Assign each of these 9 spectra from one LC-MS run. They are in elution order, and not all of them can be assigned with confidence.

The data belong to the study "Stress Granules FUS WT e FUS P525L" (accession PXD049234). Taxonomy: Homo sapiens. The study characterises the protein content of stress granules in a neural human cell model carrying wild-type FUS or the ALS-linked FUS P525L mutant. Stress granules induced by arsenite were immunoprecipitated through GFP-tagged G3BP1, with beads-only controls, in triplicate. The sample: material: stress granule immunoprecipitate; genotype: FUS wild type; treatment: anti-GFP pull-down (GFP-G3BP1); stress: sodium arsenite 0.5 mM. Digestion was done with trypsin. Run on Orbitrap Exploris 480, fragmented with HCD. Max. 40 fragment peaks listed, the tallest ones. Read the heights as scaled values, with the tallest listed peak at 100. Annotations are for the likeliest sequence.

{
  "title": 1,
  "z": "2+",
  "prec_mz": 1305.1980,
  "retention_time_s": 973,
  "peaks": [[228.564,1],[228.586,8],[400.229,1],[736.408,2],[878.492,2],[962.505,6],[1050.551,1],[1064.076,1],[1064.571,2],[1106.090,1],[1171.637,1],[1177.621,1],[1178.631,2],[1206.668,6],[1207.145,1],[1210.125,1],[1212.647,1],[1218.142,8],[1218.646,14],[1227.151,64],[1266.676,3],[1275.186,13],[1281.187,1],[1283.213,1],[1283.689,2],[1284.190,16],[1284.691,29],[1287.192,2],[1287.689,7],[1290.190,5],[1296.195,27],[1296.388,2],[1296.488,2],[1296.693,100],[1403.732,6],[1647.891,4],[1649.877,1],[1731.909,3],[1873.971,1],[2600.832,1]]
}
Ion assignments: y3 at 400.229, b7 at 736.408, y7 at 878.492, b9 at 962.505, y18++ at 1064.076, y18++ iso1 at 1064.571, y20++ at 1171.637, b11 at 1177.621, y10 at 1206.668, y21++ at 1207.145, b22++ at 1218.142, b22++ iso1 at 1218.646, precursor-H2O++ at 1296.195, precursor-NH3++ at 1296.693, b13 at 1403.732, y14 at 1647.891, b16 at 1731.909, y16 at 1873.971
Sequence: VPASQPRPESKPESQIPPQRPQR
How sure: high, 90%
Other possibilities: n/a
From protein: Ras GTPase-activating protein-binding protein 1 (G3BP1, Q13283)

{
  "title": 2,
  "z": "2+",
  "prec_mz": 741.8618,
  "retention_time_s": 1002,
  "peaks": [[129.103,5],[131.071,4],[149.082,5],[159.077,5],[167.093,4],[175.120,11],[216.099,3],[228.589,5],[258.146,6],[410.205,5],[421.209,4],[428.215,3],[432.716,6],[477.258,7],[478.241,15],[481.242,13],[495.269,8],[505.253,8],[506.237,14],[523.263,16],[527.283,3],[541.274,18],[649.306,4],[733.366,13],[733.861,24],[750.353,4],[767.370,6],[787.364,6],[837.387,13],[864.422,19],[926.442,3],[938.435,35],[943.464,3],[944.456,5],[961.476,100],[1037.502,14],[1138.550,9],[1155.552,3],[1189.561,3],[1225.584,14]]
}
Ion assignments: b2 at 159.077, y1 at 175.120, b3 at 258.146, b5-H2O at 428.215, b6-H2O at 527.283, y5 at 649.306, y6 at 750.353, y7 at 837.387, y8 at 938.435, y9 at 1037.502, y10 at 1138.550, y11 at 1225.584
Sequence: TGVSTVTSTSYSHR
How sure: very high, 99%
Other possibilities: n/a
From protein: Centrosome-associated protein ALMS1 (ALMS1, Q8TCU4)

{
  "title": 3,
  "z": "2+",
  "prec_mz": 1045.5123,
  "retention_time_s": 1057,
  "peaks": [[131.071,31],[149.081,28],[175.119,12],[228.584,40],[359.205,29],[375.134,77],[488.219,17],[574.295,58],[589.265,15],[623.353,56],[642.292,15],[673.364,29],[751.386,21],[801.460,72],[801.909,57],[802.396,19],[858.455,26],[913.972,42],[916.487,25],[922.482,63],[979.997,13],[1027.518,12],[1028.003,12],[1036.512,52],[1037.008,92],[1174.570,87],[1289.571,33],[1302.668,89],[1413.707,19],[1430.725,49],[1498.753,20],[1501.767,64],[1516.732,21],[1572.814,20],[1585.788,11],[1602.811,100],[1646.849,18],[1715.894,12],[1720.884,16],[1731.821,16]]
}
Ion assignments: y1 at 175.119, y3 at 359.205, b3 at 375.134, b4 at 488.219, y6 at 574.295, b5 at 589.265, b6-H2O at 642.292, y7 at 673.364, y14++ at 751.386, y8 at 801.460, y15++ at 801.909, y16++ at 858.455, y17-NH3++ at 913.972, y9 at 916.487, y17++ at 922.482, y18++ at 979.997, y10-H2O at 1027.518, precursor-H2O++ at 1036.512, precursor-NH3++ at 1037.008, y11 at 1174.570, b11 at 1289.571, y12 at 1302.668, y13-NH3 at 1413.707, y13 at 1430.725, y14 at 1501.767, b13 at 1516.732, y15-NH3 at 1585.788, y15 at 1602.811, y16 at 1715.894, b16 at 1731.821
Sequence: MDQITAQKEEDKVGGTPSR
How sure: very high, 99%
Other possibilities: n/a
From protein: Synaptopodin-2 (SYNPO2, Q9UMS6)

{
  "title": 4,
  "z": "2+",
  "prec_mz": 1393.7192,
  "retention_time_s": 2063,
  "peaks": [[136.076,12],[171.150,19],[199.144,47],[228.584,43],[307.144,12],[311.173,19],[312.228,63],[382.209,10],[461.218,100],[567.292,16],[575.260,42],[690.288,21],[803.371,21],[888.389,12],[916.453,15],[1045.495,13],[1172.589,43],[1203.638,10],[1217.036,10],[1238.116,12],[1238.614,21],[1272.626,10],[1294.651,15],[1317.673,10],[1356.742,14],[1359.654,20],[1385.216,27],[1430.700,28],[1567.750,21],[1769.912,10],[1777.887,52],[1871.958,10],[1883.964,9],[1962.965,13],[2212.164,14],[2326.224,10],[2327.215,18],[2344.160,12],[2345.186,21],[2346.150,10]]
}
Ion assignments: a2 at 171.150, b2 at 199.144, y2 at 307.144, PVN internal at 311.173, b3 at 312.228, PVNA internal at 382.209, y4 at 461.218, PVNAGQ internal at 567.292, y5 at 575.260, y6 at 690.288, y7 at 803.371, y8 at 916.453, y9 at 1045.495, y22++ at 1172.589, b23-NH3++ at 1203.638, y23++ at 1238.116, y23++ iso1 at 1238.614, y11 at 1272.626, y24++ at 1294.651, b13 at 1356.742, y12 at 1359.654, precursor-NH3++ at 1385.216, y13 at 1430.700, y14 at 1567.750, y16 at 1777.887, y18 at 1962.965, b21 at 2212.164, b22 at 2326.224, b22 iso1 at 2327.215, y22 at 2344.160
Sequence: VVLMPVNAGQPLHASNIELLDNPGC[Carbamidomethyl]K
How sure: very high, 99%
Other possibilities: n/a
From protein: Inositol 1,4,5-trisphosphate-gated calcium channel ITPR2 (ITPR2, Q14571)

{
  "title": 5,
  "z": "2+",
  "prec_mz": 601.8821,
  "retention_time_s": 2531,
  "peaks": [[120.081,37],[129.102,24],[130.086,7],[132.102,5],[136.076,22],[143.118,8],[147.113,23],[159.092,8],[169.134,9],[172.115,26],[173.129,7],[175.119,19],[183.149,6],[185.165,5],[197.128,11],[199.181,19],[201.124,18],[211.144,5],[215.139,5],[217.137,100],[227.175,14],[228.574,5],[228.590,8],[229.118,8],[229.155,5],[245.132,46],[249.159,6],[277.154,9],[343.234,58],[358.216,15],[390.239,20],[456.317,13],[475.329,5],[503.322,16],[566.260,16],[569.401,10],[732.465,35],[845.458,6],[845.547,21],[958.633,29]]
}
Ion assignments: y1-H2O at 129.102, y1-NH3 at 130.086, Y immonium at 136.076, y1 at 147.113, PV-CO internal at 169.134, LP-CO internal at 183.149, PV internal at 197.128, IL-CO internal at 199.181, LP internal at 211.144, a2 at 217.137, IL internal at 227.175, y2-NH3 at 229.155, b2 at 245.132, IY-CO internal at 249.159, IY internal at 277.154, y3 at 343.234, b3 at 358.216, LIY internal at 390.239, y4 at 456.317, ILIY internal at 503.322, y5 at 569.401, y6 at 732.465, y7 at 845.547, y8 at 958.633
Sequence: MILIYLLPVK
How sure: very high, 99%
Other possibilities: n/a
From protein: PCI domain-containing protein 2 (PCID2, Q5JVF3)

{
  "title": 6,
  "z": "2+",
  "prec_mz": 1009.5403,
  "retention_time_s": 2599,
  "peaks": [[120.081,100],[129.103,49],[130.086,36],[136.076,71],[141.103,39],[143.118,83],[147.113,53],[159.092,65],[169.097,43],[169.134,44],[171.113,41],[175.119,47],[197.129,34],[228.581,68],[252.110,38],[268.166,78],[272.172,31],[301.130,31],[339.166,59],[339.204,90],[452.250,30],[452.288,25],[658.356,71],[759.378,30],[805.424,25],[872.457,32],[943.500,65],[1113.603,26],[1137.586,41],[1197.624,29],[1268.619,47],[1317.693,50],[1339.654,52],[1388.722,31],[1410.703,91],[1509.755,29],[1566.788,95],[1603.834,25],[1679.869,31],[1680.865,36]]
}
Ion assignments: y1-H2O at 129.103, y1-NH3 at 130.086, a2 at 141.103, y1 at 147.113, b2 at 169.097, b3 at 268.166, b4 at 339.204, b5 at 452.288, y11 at 1137.586, y12 at 1268.619, y13 at 1339.654, y14 at 1410.703, y15 at 1509.755, y16 at 1566.788, y17 at 1679.869, y17 iso1 at 1680.865
Sequence: APVAIGVAAMSTAEMLTSGLK
How sure: very high, 99%
Other possibilities: n/a
From protein: Eukaryotic translation initiation factor 2D (EIF2D, P41214)

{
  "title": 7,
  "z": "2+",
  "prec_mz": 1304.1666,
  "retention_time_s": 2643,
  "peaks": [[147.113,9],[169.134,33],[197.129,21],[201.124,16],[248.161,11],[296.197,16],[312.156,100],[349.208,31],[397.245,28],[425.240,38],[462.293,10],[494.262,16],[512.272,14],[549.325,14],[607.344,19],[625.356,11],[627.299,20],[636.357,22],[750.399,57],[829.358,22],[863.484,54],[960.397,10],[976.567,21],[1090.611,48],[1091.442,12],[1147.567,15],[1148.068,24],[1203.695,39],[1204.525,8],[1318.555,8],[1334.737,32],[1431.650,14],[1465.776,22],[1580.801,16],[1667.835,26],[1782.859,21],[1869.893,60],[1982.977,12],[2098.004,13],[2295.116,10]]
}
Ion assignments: y1 at 147.113, PV-CO internal at 169.134, PV internal at 197.129, b2 at 201.124, y2 at 248.161, b3-H2O at 296.197, PVD internal at 312.156, y3 at 349.208, SIPV internal at 397.245, IPVD internal at 425.240, y4 at 462.293, PVDIS internal at 512.272, y5 at 549.325, b6-H2O at 607.344, b6 at 625.356, PVDISD internal at 627.299, y6 at 636.357, y7 at 750.399, y8 at 863.484, y9 at 976.567, y10 at 1090.611, y21++ at 1147.567, y21++ iso1 at 1148.068, y11 at 1203.695, y12 at 1334.737, y13 at 1465.776, y14 at 1580.801, y15 at 1667.835, y16 at 1782.859, y17 at 1869.893, y18 at 1982.977, y19 at 2098.004
Sequence: ISIPVDISDSDMMLNIINSSITTK
How sure: very high, 99%
Other possibilities: n/a
From protein: T-complex protein 1 subunit gamma (CCT3, P49368)

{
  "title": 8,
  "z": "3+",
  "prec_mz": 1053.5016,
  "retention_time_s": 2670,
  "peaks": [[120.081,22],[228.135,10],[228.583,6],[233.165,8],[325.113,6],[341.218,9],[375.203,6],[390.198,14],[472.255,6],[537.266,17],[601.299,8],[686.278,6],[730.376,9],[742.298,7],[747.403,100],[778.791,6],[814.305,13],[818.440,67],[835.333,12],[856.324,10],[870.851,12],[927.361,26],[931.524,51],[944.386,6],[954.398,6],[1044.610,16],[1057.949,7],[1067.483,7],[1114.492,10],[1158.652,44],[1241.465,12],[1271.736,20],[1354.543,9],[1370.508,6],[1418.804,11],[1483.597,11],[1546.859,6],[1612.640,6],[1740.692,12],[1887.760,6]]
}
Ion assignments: F immonium at 120.081, IN internal at 228.135, INL internal at 341.218, FIN internal at 375.203, y3 at 390.198, PLFN internal at 472.255, y4 at 537.266, PLFNE internal at 601.299, PGC[Carbamidomethyl]LEE internal at 686.278, y6-NH3 at 730.376, b14++ at 742.298, y6 at 747.403, y7 at 818.440, b16++ at 835.333, b8 at 856.324, b17++ at 870.851, b9 at 927.361, y8 at 931.524, b18++ at 944.386, y9 at 1044.610, b20++ at 1057.949, b21++ at 1114.492, y10 at 1158.652, b12 at 1241.465, y11 at 1271.736, b13 at 1354.543, y12 at 1418.804, b14 at 1483.597, y14 at 1546.859, b15 at 1612.640, b17 at 1740.692, b18 at 1887.760
Sequence: ISDC[Carbamidomethyl]DGAHAPGC[Carbamidomethyl]LEEGAFINLLAPLFNEK
How sure: very high, 99%
Other possibilities: n/a
From protein: CDK5 regulatory subunit-associated protein 2 (CDK5RAP2, Q96SN8)

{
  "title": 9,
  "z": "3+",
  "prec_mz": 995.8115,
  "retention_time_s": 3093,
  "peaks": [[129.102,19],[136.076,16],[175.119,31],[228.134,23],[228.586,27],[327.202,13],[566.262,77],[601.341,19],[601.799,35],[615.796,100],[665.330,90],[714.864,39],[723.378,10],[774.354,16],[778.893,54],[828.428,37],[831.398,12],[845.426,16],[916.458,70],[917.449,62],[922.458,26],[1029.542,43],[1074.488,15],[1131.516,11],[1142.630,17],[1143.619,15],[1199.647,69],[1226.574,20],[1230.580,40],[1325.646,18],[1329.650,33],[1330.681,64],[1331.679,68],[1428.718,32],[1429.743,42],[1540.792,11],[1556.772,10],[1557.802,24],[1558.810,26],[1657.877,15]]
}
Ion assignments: Y immonium at 136.076, y1 at 175.119, b15++ at 774.354, y7-H2O at 845.426, y10 at 1226.574, y11 at 1325.646
Sequence: SNHAEAAQC[Carbamidomethyl]LVHSAALVAEYLSMLEDR
How sure: low, 60%
Other possibilities: n/a